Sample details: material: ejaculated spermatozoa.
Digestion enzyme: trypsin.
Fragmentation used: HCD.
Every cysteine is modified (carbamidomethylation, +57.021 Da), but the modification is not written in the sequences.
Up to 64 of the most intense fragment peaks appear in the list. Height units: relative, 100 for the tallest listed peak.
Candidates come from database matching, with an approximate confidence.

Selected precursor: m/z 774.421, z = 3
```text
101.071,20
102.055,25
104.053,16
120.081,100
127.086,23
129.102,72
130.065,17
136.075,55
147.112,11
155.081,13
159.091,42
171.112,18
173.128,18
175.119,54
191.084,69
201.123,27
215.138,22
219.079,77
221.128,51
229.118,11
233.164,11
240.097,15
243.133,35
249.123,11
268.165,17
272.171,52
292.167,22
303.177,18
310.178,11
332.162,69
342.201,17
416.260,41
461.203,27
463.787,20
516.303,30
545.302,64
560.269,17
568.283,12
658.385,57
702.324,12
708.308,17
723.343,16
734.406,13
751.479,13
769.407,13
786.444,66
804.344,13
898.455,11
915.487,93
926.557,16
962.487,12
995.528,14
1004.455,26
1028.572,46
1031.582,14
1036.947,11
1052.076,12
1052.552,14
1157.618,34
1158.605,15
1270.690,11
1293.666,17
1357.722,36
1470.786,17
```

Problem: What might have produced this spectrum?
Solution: {"M(ox)ALEVYKLSLEIEQLELQR": "99%"}

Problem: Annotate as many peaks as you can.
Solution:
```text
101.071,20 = Q immonium
102.055,25 = E immonium
104.053,16 = M immonium
120.081,100 = unassigned
127.086,23 = unassigned
129.102,72 = unassigned
130.065,17 = unassigned
136.075,55 = Y immonium
147.112,11 = unassigned
155.081,13 = b2-CH4SO
159.091,42 = unassigned
171.112,18 = unassigned
173.128,18 = LS-CO internal
175.119,54 = y1
191.084,69 = a2
201.123,27 = LS internal
215.138,22 = LE-CO internal
219.079,77 = b2
221.128,51 = unassigned
229.118,11 = EV internal
233.164,11 = unassigned
240.097,15 = unassigned
243.133,35 = LE internal
249.123,11 = unassigned
268.165,17 = b3-CH4SO
272.171,52 = unassigned
292.167,22 = YK internal
303.177,18 = y2
310.178,11 = unassigned
332.162,69 = b3
342.201,17 = LEV internal
416.260,41 = y3
461.203,27 = b4
463.787,20 = unassigned
516.303,30 = unassigned
545.302,64 = y4
560.269,17 = b5
568.283,12 = unassigned
658.385,57 = y5
702.324,12 = unassigned
708.308,17 = unassigned
723.343,16 = b6
734.406,13 = unassigned
751.479,13 = unassigned
769.407,13 = y6-NH3
786.444,66 = y6
804.344,13 = unassigned
898.455,11 = y7-NH3
915.487,93 = y7
926.557,16 = unassigned
962.487,12 = unassigned
995.528,14 = y16²⁺
1004.455,26 = unassigned
1028.572,46 = y8
1031.582,14 = unassigned
1036.947,11 = unassigned
1052.076,12 = y17²⁺
1052.552,14 = unassigned
1157.618,34 = y9
1158.605,15 = unassigned
1270.690,11 = y10
1293.666,17 = b11
1357.722,36 = y11
1470.786,17 = unassigned
```

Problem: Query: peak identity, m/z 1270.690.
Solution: The identity of the m/z 1270.690 peak is y10: the last 10 residues (LEIEQLELQR), charge 1+.

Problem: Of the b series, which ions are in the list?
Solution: b2, b3, b4, b5, b6 and b11.

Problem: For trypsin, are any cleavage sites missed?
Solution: Yes: after K7 (1 in all).

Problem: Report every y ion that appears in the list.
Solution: y1, y2, y3, y4, y5, y6, y7, y8, y9, y10, y11, y16 and y17.